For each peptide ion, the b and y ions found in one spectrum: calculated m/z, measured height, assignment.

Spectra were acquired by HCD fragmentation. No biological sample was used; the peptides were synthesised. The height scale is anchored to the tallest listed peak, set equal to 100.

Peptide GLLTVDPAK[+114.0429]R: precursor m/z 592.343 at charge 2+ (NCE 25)
171.113	15 (b2)
175.119	5 (y1)
284.197	25 (b3)
350.690	3 (y5^2+)
385.245	28 (b4)
400.225	4 (y6^2+)
417.257	1 (y2)
450.749	18 (y7^2+)
484.313	6 (b5)
507.291	31 (y8^2+)
585.347	86 (y4)
599.340	8 (b6)
700.374	100 (y5)
799.442	50 (y6)
900.490	66 (y7)
1009.568	1 (b9)
1013.574	9 (y8)

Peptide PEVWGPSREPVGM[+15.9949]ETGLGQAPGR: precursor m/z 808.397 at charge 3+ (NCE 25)
227.103	42 (b2)
326.171	58 (b3)
329.193	8 (y3)
512.250	25 (b4)
569.272	17 (b5)
585.310	17 (y6)
693.346	17 (y14^2+)
755.416	17 (y8)
784.364	17 (b14^2+)
834.888	17 (b15^2+)
919.941	17 (b17^2+)
927.960	58 (y18^2+)
956.471	100 (y19^2+)
1012.481	8 (b19^2+)
1047.999	17 (b20^2+)
1049.510	92 (y20^2+)
1099.045	50 (y21^2+)
1163.566	8 (y22^2+)
1189.563	8 (y12)

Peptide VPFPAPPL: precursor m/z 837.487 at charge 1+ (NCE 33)
197.128	6 (b2)
229.155	12 (y2)
326.207	100 (y3)
344.197	6 (b3)
397.245	2 (y4)
441.250	5 (b4)
494.297	9 (y5)
512.287	17 (b5)
609.340	2 (b6)
641.366	4 (y6)
738.419	3 (y7)